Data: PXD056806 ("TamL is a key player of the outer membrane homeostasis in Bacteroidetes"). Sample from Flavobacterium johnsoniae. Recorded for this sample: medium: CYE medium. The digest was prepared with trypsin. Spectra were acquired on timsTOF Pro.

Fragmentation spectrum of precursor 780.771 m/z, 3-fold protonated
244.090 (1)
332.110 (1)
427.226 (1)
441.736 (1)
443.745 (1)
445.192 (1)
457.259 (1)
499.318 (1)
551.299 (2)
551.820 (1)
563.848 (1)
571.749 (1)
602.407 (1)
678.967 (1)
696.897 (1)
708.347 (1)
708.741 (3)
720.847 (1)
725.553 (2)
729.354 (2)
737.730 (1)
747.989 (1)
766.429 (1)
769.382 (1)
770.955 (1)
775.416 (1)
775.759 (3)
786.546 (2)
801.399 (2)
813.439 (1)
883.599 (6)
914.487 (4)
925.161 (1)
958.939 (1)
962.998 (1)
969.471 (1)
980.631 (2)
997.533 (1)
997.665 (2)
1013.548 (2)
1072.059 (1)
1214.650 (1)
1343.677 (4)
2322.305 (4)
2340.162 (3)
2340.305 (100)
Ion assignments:
  332.11 b3
  445.19 b4
  499.32 y9^2
  563.85 y10^2
  720.85 b13-NH3^2
  729.35 b13^2
  769.38 b14-NH3^2
  786.55 y7
  801.40 b7
  883.60 y8
  914.49 b8
  980.63 y9-NH3
  1013.55 b9
  1214.65 b11
  1343.68 b12
  2340.31 precursor
Interpretation: TDDLKEVIVSNENPALTIIKK
Match confidence: 90%
Mods: none; Molecular formula: C103H178N26O35; Theoretical neutral mass: 2339.2948 Da; Matched intensity: 75%; Bonds covered: 9 of 20; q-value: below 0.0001; Precursor neutral mass: 2339.291 Da; Order not fixed by the main ion series: T1-D3, K5-V7, S10-N11, A15-K21